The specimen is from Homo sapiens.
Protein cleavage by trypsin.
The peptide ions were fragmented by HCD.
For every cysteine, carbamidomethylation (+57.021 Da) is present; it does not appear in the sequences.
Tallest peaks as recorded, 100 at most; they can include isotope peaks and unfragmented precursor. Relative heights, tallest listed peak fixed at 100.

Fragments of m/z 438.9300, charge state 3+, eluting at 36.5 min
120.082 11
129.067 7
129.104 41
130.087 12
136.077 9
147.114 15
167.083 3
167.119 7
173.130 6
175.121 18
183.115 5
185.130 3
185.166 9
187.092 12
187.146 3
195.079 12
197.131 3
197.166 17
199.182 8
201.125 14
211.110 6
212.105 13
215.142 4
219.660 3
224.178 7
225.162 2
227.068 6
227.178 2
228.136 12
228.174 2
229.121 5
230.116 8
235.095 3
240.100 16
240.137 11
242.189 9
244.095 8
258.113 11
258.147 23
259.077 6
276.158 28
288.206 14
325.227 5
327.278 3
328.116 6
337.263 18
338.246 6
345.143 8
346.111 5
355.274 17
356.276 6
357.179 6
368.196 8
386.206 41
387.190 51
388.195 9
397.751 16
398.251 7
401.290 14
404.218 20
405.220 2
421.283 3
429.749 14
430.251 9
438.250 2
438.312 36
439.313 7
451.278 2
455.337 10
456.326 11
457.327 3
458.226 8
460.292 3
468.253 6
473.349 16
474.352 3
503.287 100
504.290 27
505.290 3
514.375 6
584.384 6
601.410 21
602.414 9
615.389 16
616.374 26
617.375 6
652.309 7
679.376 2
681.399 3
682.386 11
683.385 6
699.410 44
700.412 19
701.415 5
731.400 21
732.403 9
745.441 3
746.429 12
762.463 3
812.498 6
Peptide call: KLLTQDLVQEK [likely, 80%]; else KLITQDLVQEK [unlikely, 15%]
These differ only by I and L, which have the same mass.
Observed mass: 1313.768 Da
Marked peaks under the best match: 129.10: y(1)-H2O; 130.09: y(1)-NH3; 147.11: y(1); 187.15: int LT-CO; 197.13: int LT-H2O; 199.18: int LL-CO; 201.13: int DL-CO; 212.11: int TQ-H2O; 215.14: int LT; 219.66: b(4)-H2O 2+; 224.18: b(2)-H2O; 225.16: b(2)-NH3; 227.18: int LL; 228.14: int VQ; 229.12: int DL; 230.12: int TQ; 240.10: int QE-H2O; 242.19: b(2); 244.10: int QD; 258.11: int QE; 258.15: y(2)-H2O; 276.16: y(2); 327.28: a(3); 337.26: b(3)-H2O; 338.25: b(3)-NH3; 345.14: int TQD; 355.27: b(3); 356.28: b(3) iso1; 357.18: int QDL; 386.21: y(3)-H2O; 387.19: y(3)-NH3; 388.20: y(3)-NH3 iso1; 397.75: b(7)-H2O 2+; 398.25: b(7)-H2O 2+ iso1; 404.22: y(3); 405.22: y(3) iso1; 456.33: b(4); 457.33: b(4) iso1; 458.23: int LTQD; 503.29: y(4); 504.29: y(4) iso1; 505.29: y(4) iso2; 584.38: b(5); 616.37: y(5); 617.38: y(5) iso1; 681.40: b(6)-H2O; 682.39: b(6)-NH3; 683.39: b(6)-NH3 iso1; 699.41: b(6); 700.41: b(6) iso1; 701.42: b(6) iso2; 731.40: y(6); 732.40: y(6) iso1; 812.50: b(7)